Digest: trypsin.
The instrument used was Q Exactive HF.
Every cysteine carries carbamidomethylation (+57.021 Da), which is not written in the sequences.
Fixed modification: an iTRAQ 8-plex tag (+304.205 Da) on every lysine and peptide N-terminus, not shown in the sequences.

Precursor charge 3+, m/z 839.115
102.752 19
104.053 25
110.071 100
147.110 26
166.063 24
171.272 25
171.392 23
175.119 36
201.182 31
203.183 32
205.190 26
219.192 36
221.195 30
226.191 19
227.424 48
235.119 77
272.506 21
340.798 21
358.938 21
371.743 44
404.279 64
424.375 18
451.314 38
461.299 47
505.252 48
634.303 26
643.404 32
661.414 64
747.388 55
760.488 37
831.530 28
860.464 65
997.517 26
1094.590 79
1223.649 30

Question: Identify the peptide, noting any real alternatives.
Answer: VGVTVAQTTMEPHLLEACVR
Reliability: 99%

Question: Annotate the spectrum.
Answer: 110.071 -> imm. H, 1094.590 -> y9+, 235.119 -> int(PH), 860.464 -> y7+, 404.279 -> b1+, 661.414 -> b4+, 747.388 -> y6+, 505.252 -> y4+, 461.299 -> b2+, 760.488 -> b5+, 175.119 -> y1+, 643.404 -> b4-H2O+, 831.530 -> b6+, 997.517 -> y8+, 634.303 -> y5+, 104.053 -> imm. M

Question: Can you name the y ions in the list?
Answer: y1, y4, y5, y6, y7, y8 and y9.